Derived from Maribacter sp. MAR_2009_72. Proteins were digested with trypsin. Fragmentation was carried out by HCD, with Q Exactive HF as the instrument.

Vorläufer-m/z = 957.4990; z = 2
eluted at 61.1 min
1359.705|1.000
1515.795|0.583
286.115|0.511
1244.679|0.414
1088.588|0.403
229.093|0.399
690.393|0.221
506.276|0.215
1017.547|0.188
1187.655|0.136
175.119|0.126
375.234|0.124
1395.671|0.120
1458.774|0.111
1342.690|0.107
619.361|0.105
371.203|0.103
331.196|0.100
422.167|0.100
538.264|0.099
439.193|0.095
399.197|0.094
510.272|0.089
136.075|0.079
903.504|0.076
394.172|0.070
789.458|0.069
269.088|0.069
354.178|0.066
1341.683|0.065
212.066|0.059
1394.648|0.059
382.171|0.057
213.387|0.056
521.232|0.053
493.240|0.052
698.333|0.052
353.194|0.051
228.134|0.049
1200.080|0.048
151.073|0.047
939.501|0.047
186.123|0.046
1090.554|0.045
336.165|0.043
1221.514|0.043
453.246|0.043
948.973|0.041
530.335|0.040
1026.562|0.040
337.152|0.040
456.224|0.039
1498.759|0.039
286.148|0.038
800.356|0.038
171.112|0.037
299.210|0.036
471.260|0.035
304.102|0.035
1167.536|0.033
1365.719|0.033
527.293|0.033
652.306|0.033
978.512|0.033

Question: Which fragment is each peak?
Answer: [(1359.705, "y13"), (1515.795, "y15"), (286.115, "b3"), (1244.679, "y12"), (1088.588, "y10"), (229.093, "b2"), (690.393, "y6"), (506.276, "y4"), (1017.547, "y9"), (1187.655, "y11"), (175.119, "y1"), (375.234, "y3"), (1458.774, "y14"), (1342.690, "y13-NH3"), (619.361, "y5"), (371.203, "a4"), (538.264, "b6-NH3"), (439.193, "b5-NH3"), (399.197, "b4"), (903.504, "y8"), (789.458, "y7"), (269.088, "b3-NH3"), (1341.683, "y13-H2O"), (212.066, "b2-NH3"), (382.171, "b4-NH3"), (228.134, "internal GIG"), (456.224, "b5"), (1498.759, "y15-NH3"), (171.112, "internal GI"), (652.306, "b7-H2O")]

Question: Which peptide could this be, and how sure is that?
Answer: NNGIGVN[Deamidated]GVANNVAIMSIR
Estimated confidence: 99%

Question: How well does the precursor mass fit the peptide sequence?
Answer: By calculation the m/z is 957.4967, which means an error of +2.4 ppm.